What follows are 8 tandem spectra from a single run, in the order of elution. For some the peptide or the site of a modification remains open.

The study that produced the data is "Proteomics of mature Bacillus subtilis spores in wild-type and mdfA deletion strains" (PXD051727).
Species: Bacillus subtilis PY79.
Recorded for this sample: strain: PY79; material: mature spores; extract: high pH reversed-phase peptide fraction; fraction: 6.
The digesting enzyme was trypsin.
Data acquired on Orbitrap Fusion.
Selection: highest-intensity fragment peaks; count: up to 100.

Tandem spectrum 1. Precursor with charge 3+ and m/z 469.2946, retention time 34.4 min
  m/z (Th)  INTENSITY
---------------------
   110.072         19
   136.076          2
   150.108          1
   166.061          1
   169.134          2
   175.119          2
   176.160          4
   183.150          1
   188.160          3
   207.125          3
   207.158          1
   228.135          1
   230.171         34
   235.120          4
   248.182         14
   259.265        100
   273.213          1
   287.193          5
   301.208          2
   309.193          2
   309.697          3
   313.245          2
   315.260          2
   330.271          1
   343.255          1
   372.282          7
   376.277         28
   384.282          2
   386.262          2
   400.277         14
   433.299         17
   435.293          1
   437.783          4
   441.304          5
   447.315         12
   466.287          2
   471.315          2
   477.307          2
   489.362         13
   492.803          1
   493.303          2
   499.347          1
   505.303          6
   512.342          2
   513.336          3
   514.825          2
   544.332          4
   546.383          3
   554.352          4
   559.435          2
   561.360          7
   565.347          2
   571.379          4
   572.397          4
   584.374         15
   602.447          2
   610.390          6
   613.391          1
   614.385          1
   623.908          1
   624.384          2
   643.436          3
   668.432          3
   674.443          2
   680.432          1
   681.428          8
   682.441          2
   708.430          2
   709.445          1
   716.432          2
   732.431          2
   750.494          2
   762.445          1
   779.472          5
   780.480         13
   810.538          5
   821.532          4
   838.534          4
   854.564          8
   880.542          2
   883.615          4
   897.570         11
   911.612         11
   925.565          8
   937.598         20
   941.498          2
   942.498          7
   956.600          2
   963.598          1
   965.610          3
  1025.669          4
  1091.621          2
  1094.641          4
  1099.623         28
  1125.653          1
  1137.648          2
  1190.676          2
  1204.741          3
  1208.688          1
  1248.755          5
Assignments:
- y1, 376.277
- y2, 433.299
- y3, 561.360
- y4, 674.443
- b2, 505.303
- b3^2+, 309.697
- b4, 732.431
- y3-NH3, 544.332
- b2-CH4SO, 441.304
- b4-CH4SO, 668.432
- a2, 477.307
- whole tag, 230.171
Candidates, best first:
  M[Oxidation]K[TMT6plex]LNLQGK[TMT6plex]: 80%
  another sequence or form: 20%

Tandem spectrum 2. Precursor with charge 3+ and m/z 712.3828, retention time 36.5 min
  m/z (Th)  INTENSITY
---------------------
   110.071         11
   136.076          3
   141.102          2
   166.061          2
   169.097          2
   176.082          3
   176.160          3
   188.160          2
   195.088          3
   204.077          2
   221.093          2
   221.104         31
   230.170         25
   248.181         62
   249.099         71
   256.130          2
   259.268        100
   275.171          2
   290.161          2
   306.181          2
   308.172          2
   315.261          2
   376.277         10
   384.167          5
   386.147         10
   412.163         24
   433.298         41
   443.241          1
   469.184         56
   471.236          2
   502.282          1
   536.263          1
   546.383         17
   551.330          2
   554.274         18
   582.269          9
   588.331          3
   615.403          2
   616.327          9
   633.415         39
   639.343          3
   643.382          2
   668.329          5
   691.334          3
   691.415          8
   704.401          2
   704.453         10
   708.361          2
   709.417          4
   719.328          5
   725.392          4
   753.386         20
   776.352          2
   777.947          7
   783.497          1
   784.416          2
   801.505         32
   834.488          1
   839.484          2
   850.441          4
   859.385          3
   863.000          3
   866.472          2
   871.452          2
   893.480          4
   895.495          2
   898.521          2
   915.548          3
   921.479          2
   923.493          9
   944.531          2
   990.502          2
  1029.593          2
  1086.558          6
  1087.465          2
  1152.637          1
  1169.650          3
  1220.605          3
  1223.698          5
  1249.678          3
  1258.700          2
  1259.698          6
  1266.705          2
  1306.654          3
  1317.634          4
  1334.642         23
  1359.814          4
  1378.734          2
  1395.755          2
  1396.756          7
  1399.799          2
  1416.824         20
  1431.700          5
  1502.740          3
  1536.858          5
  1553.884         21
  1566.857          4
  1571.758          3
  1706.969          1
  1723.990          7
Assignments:
- y1, 376.277
- y2, 433.298
- y3, 546.383
- y4, 633.415
- y5, 704.453
- y6, 801.505
- y7, 915.548
- y8, 1029.593
- b9, 1220.605
- b10, 1334.642
- b11, 1431.700
- b12, 1502.740
- y4-H2O, 615.403
- y6-H2O, 783.497
- y7-NH3, 898.521
- y10-H2O, 1169.650
- b13-H2O, 1571.758
- a10, 1306.654
- internal PAS, 256.130
- internal GIH, 308.172
- internal HYGI, 471.236
- imm. H, 110.071
- imm. Y, 136.076
- whole tag, 230.170
Candidates, best first:
  [TMT6plex]-Q[Ammonia-loss]HYGIHGTNNPASIGK[TMT6plex]: 65%
  another sequence or form: 35%

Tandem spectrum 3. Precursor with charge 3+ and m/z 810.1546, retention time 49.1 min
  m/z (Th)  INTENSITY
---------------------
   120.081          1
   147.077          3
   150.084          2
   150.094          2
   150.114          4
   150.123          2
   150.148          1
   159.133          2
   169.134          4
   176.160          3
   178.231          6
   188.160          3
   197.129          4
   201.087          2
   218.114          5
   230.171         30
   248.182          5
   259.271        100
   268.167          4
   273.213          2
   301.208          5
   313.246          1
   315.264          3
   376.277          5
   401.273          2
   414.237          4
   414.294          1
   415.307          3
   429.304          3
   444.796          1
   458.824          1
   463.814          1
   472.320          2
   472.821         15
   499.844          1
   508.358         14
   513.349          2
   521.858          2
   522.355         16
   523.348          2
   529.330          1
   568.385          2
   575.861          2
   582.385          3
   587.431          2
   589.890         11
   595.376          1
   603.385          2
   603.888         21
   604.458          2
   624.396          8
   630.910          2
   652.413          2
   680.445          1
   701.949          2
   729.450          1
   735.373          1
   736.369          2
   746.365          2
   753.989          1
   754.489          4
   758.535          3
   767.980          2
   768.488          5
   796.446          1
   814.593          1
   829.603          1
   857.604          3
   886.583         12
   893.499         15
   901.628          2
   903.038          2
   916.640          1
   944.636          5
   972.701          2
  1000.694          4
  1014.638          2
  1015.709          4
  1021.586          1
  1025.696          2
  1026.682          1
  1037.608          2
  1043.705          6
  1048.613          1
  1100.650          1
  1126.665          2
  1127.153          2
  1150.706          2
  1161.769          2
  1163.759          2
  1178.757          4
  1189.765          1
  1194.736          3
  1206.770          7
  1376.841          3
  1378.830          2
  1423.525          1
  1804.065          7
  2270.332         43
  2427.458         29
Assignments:
- y1, 376.277
- y2, 523.348
- y3, 624.396
- y5, 796.446
- y6, 893.499
- b1, 301.208
- b2, 414.294
- b4, 886.583
- b5, 1014.638
- b7^2+, 767.980
- b10, 1804.065
- a1, 273.213
- precursor, 2427.458
- imm. F, 120.081
- whole tag, 230.171
- b7^2+ 13C, 768.488
Candidates, best first:
  [TMT6plex]-AIK[TMT6plex]DQYK[TMT6plex]PGDTFK[TMT6plex] picked at isotope +1: 90%
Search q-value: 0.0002

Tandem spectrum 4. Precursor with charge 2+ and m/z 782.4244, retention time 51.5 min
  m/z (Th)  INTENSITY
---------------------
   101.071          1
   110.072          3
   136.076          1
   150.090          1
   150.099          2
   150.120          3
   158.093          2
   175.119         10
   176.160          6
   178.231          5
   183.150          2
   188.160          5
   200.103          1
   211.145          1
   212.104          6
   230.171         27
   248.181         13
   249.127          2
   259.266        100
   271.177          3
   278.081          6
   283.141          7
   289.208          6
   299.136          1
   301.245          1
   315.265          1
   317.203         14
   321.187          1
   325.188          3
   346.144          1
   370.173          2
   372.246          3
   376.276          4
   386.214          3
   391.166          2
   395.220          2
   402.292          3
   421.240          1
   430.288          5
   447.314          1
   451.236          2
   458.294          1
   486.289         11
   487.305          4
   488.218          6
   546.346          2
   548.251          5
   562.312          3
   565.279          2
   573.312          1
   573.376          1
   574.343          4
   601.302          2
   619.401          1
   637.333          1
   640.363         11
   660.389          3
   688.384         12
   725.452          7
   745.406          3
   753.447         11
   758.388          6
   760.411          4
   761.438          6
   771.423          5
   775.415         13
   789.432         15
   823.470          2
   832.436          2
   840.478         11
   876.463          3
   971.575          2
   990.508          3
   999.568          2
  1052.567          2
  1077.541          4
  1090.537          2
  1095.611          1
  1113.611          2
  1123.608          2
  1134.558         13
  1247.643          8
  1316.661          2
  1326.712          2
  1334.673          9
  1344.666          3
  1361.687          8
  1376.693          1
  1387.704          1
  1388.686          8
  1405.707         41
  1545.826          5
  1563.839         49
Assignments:
- y1, 175.119
- y3, 451.236
- y4, 565.279
- y6, 775.415
- y7, 876.463
- y8, 990.508
- y9, 1077.541
- y10, 1134.558
- y11, 1247.643
- b1, 317.203
- b2, 430.288
- b3, 487.305
- b4, 574.343
- b5, 688.384
- b6, 789.432
- b8, 999.568
- b9, 1113.611
- y1-NH3, 158.093
- y2-NH3, 271.177
- y4-NH3, 548.251
- y6-NH3, 758.388
- b6-H2O, 771.423
- b9-H2O, 1095.611
- a1, 289.208
- a2, 402.292
- a4, 546.346
- a5, 660.389
- a6, 761.438
- a8, 971.575
- precursor, 1563.839
- internal PIN, 325.188
- internal INM[Dioxidation], 391.166
- internal PINM[Dioxidation], 488.218
- internal PINM[Dioxidation]I, 601.302
- whole tag, 230.171
Candidates, best first:
  [TMT6plex]-SLGSNTPINM[Dioxidation]IR: 90%
Precursor error: +3.4 ppm | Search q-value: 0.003

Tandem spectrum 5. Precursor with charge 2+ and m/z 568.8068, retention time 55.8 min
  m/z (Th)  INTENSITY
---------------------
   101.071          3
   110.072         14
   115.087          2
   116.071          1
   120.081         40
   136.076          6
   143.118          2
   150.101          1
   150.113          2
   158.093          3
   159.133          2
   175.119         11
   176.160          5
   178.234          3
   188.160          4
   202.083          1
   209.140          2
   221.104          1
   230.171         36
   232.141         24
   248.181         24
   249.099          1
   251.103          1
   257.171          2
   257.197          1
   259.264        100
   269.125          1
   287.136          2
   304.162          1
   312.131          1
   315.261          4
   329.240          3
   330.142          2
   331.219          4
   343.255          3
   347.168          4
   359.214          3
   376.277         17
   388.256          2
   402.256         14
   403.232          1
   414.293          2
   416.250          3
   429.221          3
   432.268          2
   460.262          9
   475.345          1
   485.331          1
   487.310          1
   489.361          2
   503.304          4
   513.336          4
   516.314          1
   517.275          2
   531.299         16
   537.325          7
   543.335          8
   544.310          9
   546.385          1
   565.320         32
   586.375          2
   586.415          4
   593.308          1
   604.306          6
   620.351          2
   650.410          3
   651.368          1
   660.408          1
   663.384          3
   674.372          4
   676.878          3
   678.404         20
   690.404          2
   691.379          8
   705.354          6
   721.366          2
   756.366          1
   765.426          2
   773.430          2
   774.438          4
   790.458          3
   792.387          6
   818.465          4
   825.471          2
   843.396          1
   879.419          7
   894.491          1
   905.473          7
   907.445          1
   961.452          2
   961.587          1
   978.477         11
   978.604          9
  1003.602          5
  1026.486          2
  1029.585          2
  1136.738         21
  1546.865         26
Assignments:
- y1, 175.119
- y2, 232.141
- y3, 347.168
- y5, 593.308
- y6, 721.366
- b1, 416.250
- b2, 544.310
- b3, 691.379
- b5, 905.473
- y1-NH3, 158.093
- y3-NH3, 330.142
- a1, 388.256
- a2, 516.314
- a3, 663.384
- imm. Q, 101.071
- imm. F, 120.081
- whole tag, 230.171
Candidates, best first:
  [TMT6plex]-WQFVN[Deamidated]GR: 80%
  another sequence or form: 20%

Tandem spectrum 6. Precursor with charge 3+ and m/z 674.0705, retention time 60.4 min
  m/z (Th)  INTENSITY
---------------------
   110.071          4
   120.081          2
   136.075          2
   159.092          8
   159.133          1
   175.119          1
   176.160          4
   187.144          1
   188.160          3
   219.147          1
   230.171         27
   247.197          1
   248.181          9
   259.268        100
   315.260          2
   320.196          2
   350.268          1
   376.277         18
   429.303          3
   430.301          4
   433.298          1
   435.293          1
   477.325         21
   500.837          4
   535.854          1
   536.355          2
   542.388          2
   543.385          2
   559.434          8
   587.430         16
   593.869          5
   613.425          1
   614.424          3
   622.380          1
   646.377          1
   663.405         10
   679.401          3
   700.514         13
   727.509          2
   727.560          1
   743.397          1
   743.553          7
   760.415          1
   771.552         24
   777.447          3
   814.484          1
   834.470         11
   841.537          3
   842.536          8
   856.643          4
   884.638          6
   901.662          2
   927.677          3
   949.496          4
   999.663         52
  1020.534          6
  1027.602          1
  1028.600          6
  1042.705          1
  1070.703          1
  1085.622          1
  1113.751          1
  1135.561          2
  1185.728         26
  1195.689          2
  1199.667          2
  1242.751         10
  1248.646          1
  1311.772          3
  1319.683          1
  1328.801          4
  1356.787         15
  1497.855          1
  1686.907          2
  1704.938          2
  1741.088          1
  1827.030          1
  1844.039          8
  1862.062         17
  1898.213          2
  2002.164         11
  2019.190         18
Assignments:
- y1, 376.277
- y2, 477.325
- y3, 663.405
- y4, 777.447
- y5, 834.470
- y6, 949.496
- y7, 1020.534
- y8, 1135.561
- y9, 1248.646
- y10, 1319.683
- b1, 587.430
- b2, 700.514
- b3, 771.552
- b4, 884.638
- b5, 999.663
- b6, 1070.703
- b6^2+, 535.854
- b7, 1185.728
- b8, 1242.751
- b9, 1356.787
- y3-NH3, 646.377
- y4-NH3, 760.415
- a1, 559.434
- a3, 743.553
- a4, 856.643
- a6, 1042.705
- a9, 1328.801
- precursor, 2019.190
- imm. W, 159.092
- whole tag, 230.171
- b6^2+ 13C, 536.355
Candidates, best first:
  [TMT6plex]-K[TMT6plex]IALDADGNWTK[TMT6plex] picked at isotope +1: 99%
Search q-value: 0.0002

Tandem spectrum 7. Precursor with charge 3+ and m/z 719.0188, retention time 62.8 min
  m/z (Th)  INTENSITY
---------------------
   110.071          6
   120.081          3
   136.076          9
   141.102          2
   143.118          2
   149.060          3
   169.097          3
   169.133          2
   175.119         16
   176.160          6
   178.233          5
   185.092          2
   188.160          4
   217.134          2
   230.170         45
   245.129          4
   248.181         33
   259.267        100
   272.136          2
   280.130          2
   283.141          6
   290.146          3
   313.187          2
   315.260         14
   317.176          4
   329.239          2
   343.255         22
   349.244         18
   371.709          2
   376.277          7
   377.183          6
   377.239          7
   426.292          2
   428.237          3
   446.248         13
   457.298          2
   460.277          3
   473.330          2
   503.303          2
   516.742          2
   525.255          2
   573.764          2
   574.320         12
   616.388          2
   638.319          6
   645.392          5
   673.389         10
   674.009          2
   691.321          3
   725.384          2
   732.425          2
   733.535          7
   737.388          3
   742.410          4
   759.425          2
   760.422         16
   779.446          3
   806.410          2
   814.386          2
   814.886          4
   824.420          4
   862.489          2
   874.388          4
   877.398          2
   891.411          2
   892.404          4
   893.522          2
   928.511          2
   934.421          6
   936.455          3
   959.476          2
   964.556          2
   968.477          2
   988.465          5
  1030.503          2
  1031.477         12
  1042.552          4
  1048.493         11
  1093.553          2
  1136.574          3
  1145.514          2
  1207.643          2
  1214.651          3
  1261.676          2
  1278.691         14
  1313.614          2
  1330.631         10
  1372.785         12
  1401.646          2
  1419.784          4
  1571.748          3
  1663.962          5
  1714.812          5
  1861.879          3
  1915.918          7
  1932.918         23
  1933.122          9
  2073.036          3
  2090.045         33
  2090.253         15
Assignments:
- y1, 175.119
- y2, 290.146
- y3, 446.248
- y8, 1048.493
- y11, 1330.631
- b1, 377.239
- b3, 638.319
- b4, 737.388
- b5, 824.420
- y2-H2O, 272.136
- y3-H2O, 428.237
- y5-NH3, 691.321
- y6-NH3, 877.398
- y7-NH3, 934.421
- y8-NH3, 1031.477
- y9-NH3, 1145.514
- y11-NH3, 1313.614
- b2-CH4SO, 460.277
- b3-CH4SO, 574.320
- b4-CH4SO, 673.389
- b5-CH4SO, 760.422
- b5-H2O, 806.410
- b7-CH4SO, 928.511
- b8-CH4SO, 1042.552
- a1, 349.244
- imm. F, 120.081
- whole tag, 230.170
Candidates, best first:
  [TMT6plex]-FM[Oxidation]NVSPANPGWFN[Deamidated]RDR picked at isotope +1: 65%
  another sequence or form: 35%

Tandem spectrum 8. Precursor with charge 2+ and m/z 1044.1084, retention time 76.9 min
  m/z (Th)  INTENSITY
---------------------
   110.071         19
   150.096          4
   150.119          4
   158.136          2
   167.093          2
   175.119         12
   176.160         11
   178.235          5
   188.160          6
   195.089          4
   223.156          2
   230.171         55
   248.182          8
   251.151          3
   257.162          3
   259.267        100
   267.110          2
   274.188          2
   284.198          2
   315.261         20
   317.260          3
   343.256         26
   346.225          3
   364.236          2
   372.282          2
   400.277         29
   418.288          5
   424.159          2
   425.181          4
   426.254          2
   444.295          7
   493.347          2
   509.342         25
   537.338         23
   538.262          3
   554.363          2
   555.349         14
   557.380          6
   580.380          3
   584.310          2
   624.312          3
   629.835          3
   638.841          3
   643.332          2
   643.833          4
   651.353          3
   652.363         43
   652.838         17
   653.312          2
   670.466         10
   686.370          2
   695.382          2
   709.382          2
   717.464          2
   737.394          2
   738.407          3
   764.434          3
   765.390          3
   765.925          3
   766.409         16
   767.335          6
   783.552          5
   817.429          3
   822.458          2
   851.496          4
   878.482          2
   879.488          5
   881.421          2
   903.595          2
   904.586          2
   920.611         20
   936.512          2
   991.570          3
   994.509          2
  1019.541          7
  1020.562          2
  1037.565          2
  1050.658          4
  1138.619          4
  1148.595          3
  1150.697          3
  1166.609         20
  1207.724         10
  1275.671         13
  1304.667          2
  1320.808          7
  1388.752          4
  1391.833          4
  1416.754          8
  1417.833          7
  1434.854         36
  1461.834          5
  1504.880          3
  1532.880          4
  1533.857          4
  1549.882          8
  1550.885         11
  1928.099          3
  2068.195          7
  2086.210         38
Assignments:
- y1, 175.119
- y2, 274.188
- y4, 444.295
- y5, 557.380
- y6, 670.466
- y7, 783.552
- y8, 920.611
- y10, 1150.697
- y11, 1207.724
- y12, 1320.808
- y13, 1434.854
- y14, 1549.882
- b1, 343.256
- b2, 400.277
- b3, 537.338
- b4, 652.363
- b5, 766.409
- b6, 879.488
- b7, 936.512
- b8, 1037.565
- b9, 1166.609
- b11, 1416.754
- y2-NH3, 257.162
- y13-NH3, 1417.833
- b9-H2O, 1148.595
- b10-H2O^2+, 643.332
- a1, 315.261
- a2, 372.282
- a3, 509.342
- a6, 851.496
- a9, 1138.619
- a11, 1388.752
- precursor, 2086.210
- internal GH-CO, 167.093
- internal GH, 195.089
- internal HI-CO, 223.156
- internal HI, 251.151
- internal EH, 267.110
- internal LLG, 284.198
- internal HIL, 364.236
- internal GHN[Deamidated]N, 424.159
- internal GTEH, 425.181
- imm. H, 110.071
- whole tag, 230.171
- b10-H2O^2+ 13C, 643.833
- y14 13C, 1550.885
Candidates, best first:
  [TMT6plex]-LGHN[Deamidated]NIGTEHILLGLVR picked at isotope +1: 90%